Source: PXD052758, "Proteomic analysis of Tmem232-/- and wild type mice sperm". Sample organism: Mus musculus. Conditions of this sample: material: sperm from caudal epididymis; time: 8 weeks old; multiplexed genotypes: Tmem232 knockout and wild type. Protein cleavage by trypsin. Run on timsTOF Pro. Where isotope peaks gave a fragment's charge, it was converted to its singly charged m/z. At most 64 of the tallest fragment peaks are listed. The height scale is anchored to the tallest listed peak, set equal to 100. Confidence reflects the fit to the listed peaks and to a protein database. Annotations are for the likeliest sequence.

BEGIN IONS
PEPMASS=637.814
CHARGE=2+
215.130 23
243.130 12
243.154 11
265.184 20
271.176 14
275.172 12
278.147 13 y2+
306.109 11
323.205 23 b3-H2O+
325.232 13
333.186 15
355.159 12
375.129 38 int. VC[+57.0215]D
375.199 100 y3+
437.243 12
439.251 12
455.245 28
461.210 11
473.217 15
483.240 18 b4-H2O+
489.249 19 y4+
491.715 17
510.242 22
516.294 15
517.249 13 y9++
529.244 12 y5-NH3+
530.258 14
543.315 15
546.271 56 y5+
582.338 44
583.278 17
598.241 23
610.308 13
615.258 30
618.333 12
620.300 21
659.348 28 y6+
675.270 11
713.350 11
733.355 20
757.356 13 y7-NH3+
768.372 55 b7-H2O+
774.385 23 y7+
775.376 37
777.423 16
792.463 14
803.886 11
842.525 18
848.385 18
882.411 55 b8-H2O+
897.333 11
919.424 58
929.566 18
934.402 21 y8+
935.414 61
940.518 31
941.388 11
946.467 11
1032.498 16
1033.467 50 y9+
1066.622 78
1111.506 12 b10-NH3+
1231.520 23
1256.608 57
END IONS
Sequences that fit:
- QLVC[+57.0215]DLGNPMK (confidence 99%)
PTMs: carbamidomethylation on C4; Formula: C53H91N15O17S2; Calculated mass: 1273.6159 Da; Cleavages seen: 8 of 10; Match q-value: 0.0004; Protein match: Integrin alpha-5 (Itga5, P11688); Residues: 731-741; Protein's organism: Mus musculus; Neutral mass: 1273.613 Da; Order not fixed by the main ion series: Q1-L2, M10-K11